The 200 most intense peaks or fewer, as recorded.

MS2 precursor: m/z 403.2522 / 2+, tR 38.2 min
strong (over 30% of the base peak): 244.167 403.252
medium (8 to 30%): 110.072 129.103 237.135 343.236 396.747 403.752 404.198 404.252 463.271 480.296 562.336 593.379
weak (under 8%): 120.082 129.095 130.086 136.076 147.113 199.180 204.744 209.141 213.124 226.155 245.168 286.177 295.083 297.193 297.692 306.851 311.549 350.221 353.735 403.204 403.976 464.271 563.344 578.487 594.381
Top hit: (+42.01)-GLIHVPK [0.99]
Mods: acetylation on the N-terminus; Formula: C38H64N10O9; Precursor error: +5.1 ppm; Intensity explained: 85%; Bonds covered: 6 of 6; Observed mass: 804.490 Da
Assignments:
prec++	403.252
y(2)	244.167
prec++ 13C	403.752
b(4)	463.271
int(HV)	237.135
y(4)	480.296
y(1)-H2O	129.103
b(5)	562.336
y(5)	593.379
prec++ 13C2	404.252
y(3)	343.236
imm H	110.072
y(5)++	297.193
y(1)	147.113
int(IHV)	350.221
b(2)	213.124
y(2)-H2O	226.155
y(5) 13C	594.381
y(6)++	353.735
b(4) 13C	464.271
y(5)++ 13C	297.692
y(2) 13C	245.168
b(5) 13C	563.344
y(1)-NH3	130.086
int(HV-CO)	209.141

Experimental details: The specimen is from Homo sapiens. The data were collected using HCD fragmentation.